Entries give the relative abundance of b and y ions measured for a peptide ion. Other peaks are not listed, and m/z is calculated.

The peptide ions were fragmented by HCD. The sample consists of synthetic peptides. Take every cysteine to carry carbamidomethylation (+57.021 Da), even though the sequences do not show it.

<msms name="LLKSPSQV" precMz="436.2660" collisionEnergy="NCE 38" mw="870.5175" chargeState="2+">
<Mz>118.09 227.18 246.14 270.18 333.18 355.27 430.23 442.30 517.26 539.36 626.39 645.36 758.44</Mz>
<i>82 37 29 8 14 17 100 70 28 8 8 53 11</i>
<assignment>"y1" "b2" "y2" "b5^2+" "y3" "b3" "y4" "b4" "y5" "b5" "b6" "y6" "y7"</assignment>
</msms>

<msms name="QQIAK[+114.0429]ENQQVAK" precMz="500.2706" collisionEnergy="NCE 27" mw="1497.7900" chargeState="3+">
<Mz>147.11 218.15 257.12 317.22 344.19 370.21 408.71 441.25 445.28 463.74 529.78 565.30 573.34 621.84 687.38 816.42</Mz>
<i>51 100 22 38 9 5 6 6 40 6 61 89 39 58 70 52</i>
<assignment>"y1" "y2" "b2" "y3" "y6^2+" "b3" "y7^2+" "b4" "y4" "b7^2+" "y8^2+" "y9^2+" "y5" "y10^2+" "y6" "y7"</assignment>
</msms>

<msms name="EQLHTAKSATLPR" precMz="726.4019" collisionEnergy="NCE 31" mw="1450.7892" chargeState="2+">
<Mz>175.12 258.11 272.17 371.19 385.26 486.30 508.25 541.31 557.34 597.85 609.30 644.37 661.88 680.34 772.47 843.50 944.55 1081.61 1194.70</Mz>
<i>19 38 19 6 12 6 31 62 19 50 19 50 19 12 38 62 100 38 19</i>
<assignment>"y1" "b2" "y2" "b3" "y3" "y4" "b4" "y10^2+" "y5" "y11^2+" "b5" "y6" "y12^2+" "b6" "y7" "y8" "y9" "y10" "y11"</assignment>
</msms>

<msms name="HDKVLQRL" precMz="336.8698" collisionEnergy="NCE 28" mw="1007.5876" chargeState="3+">
<Mz>132.10 191.10 208.63 240.63 253.09 265.18 288.20 297.17 378.76 381.19 416.26 436.27 439.25 480.26 529.35 628.41</Mz>
<i>4 2 1 8 41 4 10 4 1 25 100 6 3 9 87 15</i>
<assignment>"y1" "b3^2+" "y3^2+" "b4^2+" "b2" "y4^2+" "y2" "b5^2+" "y6^2+" "b3" "y3" "y7^2+" "b7^2+" "b4" "y4" "y5"</assignment>
</msms>

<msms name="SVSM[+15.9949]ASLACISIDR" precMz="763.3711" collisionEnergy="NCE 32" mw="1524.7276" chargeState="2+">
<Mz>175.12 187.11 274.14 290.15 403.23 421.18 490.26 492.21 579.24 603.35 626.80 670.32 763.37 834.41 947.50 1034.53 1105.57 1252.60 1339.63</Mz>
<i>36 23 12 16 11 5 47 6 3 22 1 2 69 100 54 84 72 4 9</i>
<assignment>"y1" "b2" "b3" "y2" "y3" "b4" "y4" "b5" "b6" "y5" "y11^2+" "y12^2+" "b8" "y7" "y8" "y9" "y10" "y11" "y12"</assignment>
</msms>

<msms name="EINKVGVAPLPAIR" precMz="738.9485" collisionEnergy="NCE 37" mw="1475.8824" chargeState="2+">
<Mz>175.12 357.18 456.29 560.86 584.34 641.36 666.43 737.47 836.54 893.56 992.63 1120.72 1234.76</Mz>
<i>21 2 8 1 11 2 26 28 10 100 46 5 4</i>
<assignment>"y1" "b3" "y4" "y11^2+" "b5" "b6" "y6" "y7" "y8" "y9" "y10" "y11" "y12"</assignment>
</msms>

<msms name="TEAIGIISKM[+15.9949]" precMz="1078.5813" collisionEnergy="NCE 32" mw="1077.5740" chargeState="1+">
<Mz>166.05 231.10 294.15 302.13 381.18 415.22 472.24 494.26 585.32 607.35 664.37 698.41 777.45 785.44 848.49 913.54 977.53</Mz>
<i>8 22 34 57 79 18 100 51 95 9 36 25 12 10 11 10 3</i>
<assignment>"y1" "b2" "y2" "b3" "y3" "b4" "b5" "y4" "b6" "y5" "y6" "b7" "y7" "b8" "y8" "b9" "y9"</assignment>
</msms>

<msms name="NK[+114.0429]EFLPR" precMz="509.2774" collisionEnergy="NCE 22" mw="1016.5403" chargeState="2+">
<Mz>175.12 272.17 357.19 385.26 452.26 486.23 532.32 633.30 661.37 746.38 843.44 903.50</Mz>
<i>5 92 57 28 83 19 44 13 100 36 3 4</i>
<assignment>"y1" "y2" "b2" "y3" "y6^2+" "b3" "y4" "b4" "y5" "b5" "b6" "y6"</assignment>
</msms>

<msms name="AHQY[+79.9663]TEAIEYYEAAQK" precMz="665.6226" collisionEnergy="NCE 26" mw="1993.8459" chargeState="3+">
<Mz>147.11 275.17 346.21 355.18 405.64 417.25 436.71 441.16 497.71 546.29 557.77 562.23 709.35 810.28 872.41 881.32 994.40 1001.46 1123.45 1286.51</Mz>
<i>11 6 11 7 7 17 9 28 11 29 4 8 53 26 62 100 30 61 38 10</i>
<assignment>"y1" "y2" "y3" "y6^2+" "b6^2+" "y4" "y7^2+" "b7^2+" "b8^2+" "y5" "y9^2+" "b9^2+" "y6" "b6" "y7" "b7" "b8" "y8" "b9" "b10"</assignment>
</msms>

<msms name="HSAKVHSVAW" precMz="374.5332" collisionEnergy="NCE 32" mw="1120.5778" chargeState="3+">
<Mz>205.10 225.10 276.13 296.14 330.68 374.20 423.73 424.23 459.25 523.30 660.36</Mz>
<i>100 78 19 8 18 42 27 20 26 25 5</i>
<assignment>"y1" "b2" "y2" "b3" "b6^2+" "b7^2+" "b8^2+" "b4" "b9^2+" "b5" "b6"</assignment>
</msms>

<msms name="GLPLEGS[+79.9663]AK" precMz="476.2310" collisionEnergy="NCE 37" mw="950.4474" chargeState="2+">
<Mz>147.11 171.11 218.15 268.17 391.18 442.17 571.21 684.30 781.35</Mz>
<i>100 34 45 12 21 7 21 24 19</i>
<assignment>"y1" "b2" "y2" "b3" "y7^2+" "y4" "y5" "y6" "y7"</assignment>
</msms>

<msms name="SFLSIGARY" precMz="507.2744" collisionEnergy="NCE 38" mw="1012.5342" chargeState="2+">
<Mz>182.08 235.11 290.17 338.18 348.19 409.22 435.22 466.24 579.32 666.36 779.44</Mz>
<i>5 52 1 2 6 4 2 46 32 100 67</i>
<assignment>"y1" "b2" "y5^2+" "y2" "b3" "y3" "b4" "y4" "y5" "y6" "y7"</assignment>
</msms>